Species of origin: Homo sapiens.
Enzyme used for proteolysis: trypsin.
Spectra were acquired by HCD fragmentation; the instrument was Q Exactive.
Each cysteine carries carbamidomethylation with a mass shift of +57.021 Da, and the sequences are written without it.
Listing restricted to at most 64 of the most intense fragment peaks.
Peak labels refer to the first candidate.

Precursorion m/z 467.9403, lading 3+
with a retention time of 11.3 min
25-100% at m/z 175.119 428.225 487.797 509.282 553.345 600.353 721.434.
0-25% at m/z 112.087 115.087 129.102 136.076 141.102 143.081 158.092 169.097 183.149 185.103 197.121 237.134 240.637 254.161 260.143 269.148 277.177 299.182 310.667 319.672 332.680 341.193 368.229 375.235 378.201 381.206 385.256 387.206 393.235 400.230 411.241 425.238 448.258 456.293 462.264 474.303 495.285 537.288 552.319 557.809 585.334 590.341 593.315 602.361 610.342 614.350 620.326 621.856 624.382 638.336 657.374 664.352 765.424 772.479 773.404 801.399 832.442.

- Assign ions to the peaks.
  175.119 → y1
385.256 → y3
456.293 → y4
553.345 → y5
277.177 → y5++
624.382 → y6
721.434 → y7
487.797 → y9++
552.319 → y10++
143.081 → b2
299.182 → b3
428.225 → b4
341.193 → b6++
425.238 → b8++
509.282 → b10++
557.809 → b11++
614.350 → b12++
158.092 → y1-NH3
368.229 → y3-NH3
621.856 → y11-NH3++
657.374 → y12-NH3++
664.352 → b6-NH3
332.680 → b6-NH3++
381.206 → b7-NH3++
832.442 → b8-NH3
115.087 → a2
400.230 → a4
462.264 → precursor-NH3+++
141.102 → internal-PA-CO
169.097 → internal-PA
254.161 → internal-PR
590.341 → internal-PRPAPA
112.087 → imm. R-NH3

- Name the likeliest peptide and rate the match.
  AAREPRPAPAPIR
Probability: 0.99
Alternatives: none

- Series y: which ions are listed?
  y1, y3, y4, y5, y6, y7, y9 and y10.

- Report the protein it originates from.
  Troponin I, cardiac muscle (TNNI3, P19429), residues 8 to 20.